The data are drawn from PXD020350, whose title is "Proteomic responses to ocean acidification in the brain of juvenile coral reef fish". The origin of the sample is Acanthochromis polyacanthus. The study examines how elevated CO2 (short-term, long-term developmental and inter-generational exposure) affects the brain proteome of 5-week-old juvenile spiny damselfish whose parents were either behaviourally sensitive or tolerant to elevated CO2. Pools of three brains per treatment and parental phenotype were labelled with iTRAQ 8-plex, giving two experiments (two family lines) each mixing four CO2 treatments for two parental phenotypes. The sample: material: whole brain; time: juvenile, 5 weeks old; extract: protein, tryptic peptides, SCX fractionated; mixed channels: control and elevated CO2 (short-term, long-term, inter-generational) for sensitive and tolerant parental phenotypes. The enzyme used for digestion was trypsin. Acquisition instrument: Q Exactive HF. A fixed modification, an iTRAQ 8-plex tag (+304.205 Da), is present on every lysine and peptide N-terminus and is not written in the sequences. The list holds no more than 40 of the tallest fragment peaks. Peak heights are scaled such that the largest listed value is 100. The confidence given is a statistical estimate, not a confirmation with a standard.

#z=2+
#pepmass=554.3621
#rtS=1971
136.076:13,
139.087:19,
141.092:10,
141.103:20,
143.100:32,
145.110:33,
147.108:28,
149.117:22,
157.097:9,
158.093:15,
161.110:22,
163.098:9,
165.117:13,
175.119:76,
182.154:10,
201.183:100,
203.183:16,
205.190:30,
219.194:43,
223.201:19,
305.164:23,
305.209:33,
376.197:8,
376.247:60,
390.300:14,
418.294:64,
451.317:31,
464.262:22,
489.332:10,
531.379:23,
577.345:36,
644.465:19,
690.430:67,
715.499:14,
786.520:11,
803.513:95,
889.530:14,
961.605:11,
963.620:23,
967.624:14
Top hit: IILAAFR, 99%
Calculated monoisotopic mass: 1106.7119 Da
Error: -2.0 ppm
Peaks accounted for:
- 175.12: y1
- 464.26: y4
- 577.35: y5
- 690.43: y6
- 418.29: b1
- 531.38: b2
- 644.47: b3
- 715.50: b4
- 158.09: y1-NH3
- 305.16: y2-NH3
- 376.20: y3-NH3
- 390.30: a1